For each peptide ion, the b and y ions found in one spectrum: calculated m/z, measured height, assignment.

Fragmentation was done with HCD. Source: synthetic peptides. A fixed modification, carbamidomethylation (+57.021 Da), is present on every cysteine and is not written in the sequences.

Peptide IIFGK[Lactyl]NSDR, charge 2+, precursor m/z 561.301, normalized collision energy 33
[175.119,175] <y1>
[227.175,221] <b2>
[346.172,15] <y5²⁺>
[377.178,23] <y3>
[448.217,76] <y7²⁺>
[491.221,87] <y4>
[691.337,57] <y5>
[748.358,306] <y6>
[895.427,999] <y7>
[1008.511,97] <y8>

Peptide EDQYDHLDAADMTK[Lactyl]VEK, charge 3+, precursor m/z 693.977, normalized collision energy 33
[147.113,999] <y1>
[276.155,328] <y2>
[375.224,338] <y3>
[575.340,400] <y4>
[676.388,897] <y5>
[807.428,630] <y6>
[922.455,772] <y7>
[993.492,411] <y8>
[1179.556,269] <y10>

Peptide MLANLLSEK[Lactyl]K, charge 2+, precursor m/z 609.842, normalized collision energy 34
[147.113,121] <y1>
[245.132,16] <b2>
[316.169,9] <b3>
[430.212,156] <b4>
[476.271,172] <y3>
[543.296,41] <b5>
[563.304,580] <y4>
[676.388,815] <y5>
[789.472,999] <y6>
[1087.636,210] <y9>